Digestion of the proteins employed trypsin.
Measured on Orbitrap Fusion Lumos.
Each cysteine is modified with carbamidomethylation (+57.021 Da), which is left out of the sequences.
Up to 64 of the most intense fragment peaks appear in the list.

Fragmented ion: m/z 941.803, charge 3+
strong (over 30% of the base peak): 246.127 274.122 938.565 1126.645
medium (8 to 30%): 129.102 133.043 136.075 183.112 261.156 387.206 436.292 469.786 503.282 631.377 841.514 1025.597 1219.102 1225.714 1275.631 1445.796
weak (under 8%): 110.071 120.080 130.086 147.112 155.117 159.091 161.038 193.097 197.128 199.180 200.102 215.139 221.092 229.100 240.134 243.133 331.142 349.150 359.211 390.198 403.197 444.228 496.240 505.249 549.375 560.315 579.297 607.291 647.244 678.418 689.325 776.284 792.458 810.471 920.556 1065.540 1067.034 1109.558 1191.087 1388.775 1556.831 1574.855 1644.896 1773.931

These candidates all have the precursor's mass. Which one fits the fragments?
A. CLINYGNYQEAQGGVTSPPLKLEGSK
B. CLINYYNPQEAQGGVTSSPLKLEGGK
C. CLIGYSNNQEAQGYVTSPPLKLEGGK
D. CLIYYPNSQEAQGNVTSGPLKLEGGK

Choice C (CLIGYSNNQEAQGYVTSPPLKLEGGK).

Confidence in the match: secure, 99%
Peak identities: 246.127 -> a2, 938.565 -> y9, 274.122 -> b2, 1126.645 -> y11, 136.075 -> immonium Y, 1025.597 -> y10, 387.206 -> b3, 1445.796 -> y14, 129.102 -> y1-H2O, 436.292 -> internal-PPLK, 841.514 -> y8, 1225.714 -> y12, 469.786 -> y9++, 261.156 -> y3, 503.282 -> y5, 631.377 -> y6, 1219.102 -> y23++, 133.043 -> a1, 390.198 -> y4, 678.418 -> internal-PPLKLE, 1644.896 -> y16, 444.228 -> b4, 359.211 -> a3, 147.112 -> y1, 920.556 -> y9-H2O, 1556.831 -> y15-NH3, 215.139 -> internal-LE-CO, 607.291 -> b5, 579.297 -> a5, 243.133 -> internal-LE, 549.375 -> internal-PPLKL, 1388.775 -> y13, 1773.931 -> y17, 193.097 -> internal-GY-CO, 221.092 -> internal-GY, 130.086 -> y1-NH3, 349.150 -> internal-QGY, 200.102 -> internal-AQ, 1065.540 -> y20++